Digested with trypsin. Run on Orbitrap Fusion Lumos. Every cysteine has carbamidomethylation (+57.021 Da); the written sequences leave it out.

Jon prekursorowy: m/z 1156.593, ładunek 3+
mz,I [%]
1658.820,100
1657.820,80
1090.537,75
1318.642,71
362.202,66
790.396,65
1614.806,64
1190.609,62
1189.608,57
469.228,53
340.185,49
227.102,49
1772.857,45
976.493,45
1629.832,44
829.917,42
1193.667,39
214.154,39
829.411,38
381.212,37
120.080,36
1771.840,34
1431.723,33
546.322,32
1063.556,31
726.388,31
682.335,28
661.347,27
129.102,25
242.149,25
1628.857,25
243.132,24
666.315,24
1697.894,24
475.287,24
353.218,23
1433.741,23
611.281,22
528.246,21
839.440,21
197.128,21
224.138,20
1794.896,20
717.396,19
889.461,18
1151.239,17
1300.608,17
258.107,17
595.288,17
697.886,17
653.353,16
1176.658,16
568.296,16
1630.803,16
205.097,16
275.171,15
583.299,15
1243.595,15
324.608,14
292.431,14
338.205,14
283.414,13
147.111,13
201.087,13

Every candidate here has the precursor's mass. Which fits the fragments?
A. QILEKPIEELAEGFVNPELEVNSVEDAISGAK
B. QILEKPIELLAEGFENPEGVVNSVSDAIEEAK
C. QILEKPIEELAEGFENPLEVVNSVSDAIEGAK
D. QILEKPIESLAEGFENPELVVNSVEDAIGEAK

QILEKPIEELAEGFVNPELEVNSVEDAISGAK, option A. Ion types: b and y; matched: 18 for A, 2 for B, 9 for C and 2 for D.

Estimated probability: 99%
Assignments: 147.11 [y1]; 275.17 [y3]; 362.20 [y4]; 475.29 [y5]; 546.32 [y6]; 661.35 [y7]; 790.40 [y8]; 889.46 [y9]; 976.49 [y10]; 1090.54 [y11]; 1189.61 [y12]; 1318.64 [y13]; 1431.72 [y14]; 1657.82 [y16]; 829.41 [y16++]; 1771.84 [y17]; 242.15 [b2]; 1193.67 [b10]; 129.10 [y1-H2O]; 224.14 [b2-H2O]; 338.21 [b3-NH3]; 1063.56 [b9-NH3]; 1176.66 [b10-NH3]; 1433.74 [b13-NH3]; 214.15 [a2]; 201.09 [internal AE]; 205.10 [internal GF]; 227.10 [internal PE]; 243.13 [internal LE]; 258.11 [internal AEG]; 340.19 [internal PIE]; 469.23 [internal PIEE]; 568.30 [internal PELEV]; 682.34 [internal PELEVN]; 120.08 [Imm-F]; 829.92 [y16++ isotope]; 1190.61 [y12 isotope]; 1658.82 [y16 isotope]; 1772.86 [y17 isotope]